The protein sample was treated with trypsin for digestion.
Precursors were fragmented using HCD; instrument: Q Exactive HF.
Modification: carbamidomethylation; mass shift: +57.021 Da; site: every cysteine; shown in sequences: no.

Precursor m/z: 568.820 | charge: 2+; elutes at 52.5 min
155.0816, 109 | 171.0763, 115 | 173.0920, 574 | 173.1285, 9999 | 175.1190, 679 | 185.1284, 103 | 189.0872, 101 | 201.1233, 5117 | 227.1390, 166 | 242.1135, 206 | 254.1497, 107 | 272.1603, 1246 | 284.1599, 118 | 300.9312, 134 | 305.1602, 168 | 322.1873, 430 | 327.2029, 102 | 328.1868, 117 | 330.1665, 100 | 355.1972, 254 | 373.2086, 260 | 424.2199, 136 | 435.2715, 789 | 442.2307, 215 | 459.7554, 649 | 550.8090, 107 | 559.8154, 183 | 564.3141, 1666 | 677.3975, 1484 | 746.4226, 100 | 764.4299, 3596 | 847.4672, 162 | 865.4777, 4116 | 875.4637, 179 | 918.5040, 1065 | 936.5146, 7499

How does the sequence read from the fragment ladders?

The neutral mass is 1135.625 Da for the 2+ precursor at m/z 568.820.

y ladder as read from the C-terminus, with water plus a proton (19.018) as the base:
y1 175.1190: +156.1012 = R
y2 322.1873: +147.0683 = F
y3 435.2715: +113.0842 = L/I
y4 564.3141: +129.0426 = E
y5 677.3975: +113.0834 = L/I
y6 764.4299: +87.0324 = S
y7 865.4777: +101.0478 = T
y8 936.5146: +71.0369 = A
The whole peptide (MH+) lies 200.12 above the last y ion, matching possibly L/I + S, or T + V (order not shown)

b ladder (N-terminus first), start = proton (1.007):
b2 201.1233: +200.1160 = possibly L/I + S, or T + V (order not shown)
b3 272.1603: +71.0370 = A
b4 373.2086: +101.0483 = T

Sequence with mass gaps: [200.1160]ATSLELFR. Read L as L or I.

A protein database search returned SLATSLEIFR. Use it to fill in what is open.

- SL: calculated 200.116, observed 200.1160
The whole peptide comes to 1135.624 Da, against 1135.625 measured.

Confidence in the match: 99%
Explained peaks: 155.0816 = int AT-H2O, 171.0763 = int TS-H2O, 173.0920 = int AT, 173.1285 = a_2, 175.1190 = y_1, 185.1284 = int LA, 189.0872 = int TS, 201.1233 = b_2, 254.1497 = b_3-H2O, 272.1603 = b_3, 305.1602 = y_2-NH3, 322.1873 = y_2, 330.1665 = int SLE, 355.1972 = b_4-H2O, 373.2086 = b_4, 435.2715 = y_3, 442.2307 = b_5-H2O, 459.7554 = y_8-H2O++, 559.8154 = precursor-H2O++, 564.3141 = y_4, 677.3975 = y_5, 746.4226 = y_6-H2O, 764.4299 = y_6, 847.4672 = y_7-H2O, 865.4777 = y_7, 918.5040 = y_8-H2O, 936.5146 = y_8